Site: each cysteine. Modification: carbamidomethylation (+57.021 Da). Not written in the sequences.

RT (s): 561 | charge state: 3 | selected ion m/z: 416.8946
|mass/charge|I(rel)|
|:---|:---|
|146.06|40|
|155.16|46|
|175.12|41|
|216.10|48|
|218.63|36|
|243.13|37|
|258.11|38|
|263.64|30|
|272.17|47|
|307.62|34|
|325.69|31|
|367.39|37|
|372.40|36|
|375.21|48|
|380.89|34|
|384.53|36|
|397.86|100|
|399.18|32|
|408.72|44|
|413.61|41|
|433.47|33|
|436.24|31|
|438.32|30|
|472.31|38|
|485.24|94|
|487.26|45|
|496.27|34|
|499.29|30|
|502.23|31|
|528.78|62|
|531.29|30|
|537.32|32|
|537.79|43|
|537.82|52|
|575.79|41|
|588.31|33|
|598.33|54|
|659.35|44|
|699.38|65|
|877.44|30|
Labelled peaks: y1 +R (175.12); y2 +P (272.17); y4 +SQ (487.26); y5 +T (588.31); y6 +A (659.35); b9 2+ (537.79); b9-H2O 2+ (528.78)
Matches:
1) AK(+114.04)YLATSQPR - 99%
Chemical formula: C54H89N17O17 | Theoretical neutral mass: 1247.6622 Da | Cleavages seen: 5 of 9 | Taxon: Homo sapiens | Precursor neutral mass: 1247.662 Da | Order not shown by the fragments: A1-L4, S7-Q8

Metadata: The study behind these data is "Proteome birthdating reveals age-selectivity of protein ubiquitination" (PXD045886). The sample under study is from Homo sapiens. Cell lysis in urea, trypsin or Lys-C digestion (S-Trap), optional Ke-GG antibody enrichment of ubiquitin remnant peptides or high-pH StageTip fractionation; nanoLC C18 120 min gradient on Orbitrap Fusion Lumos, DDA with 500K MS1 for NeuCode quantification. Cleaved with trypsin. Spectra from Orbitrap Fusion Lumos, fragmentation method HCD.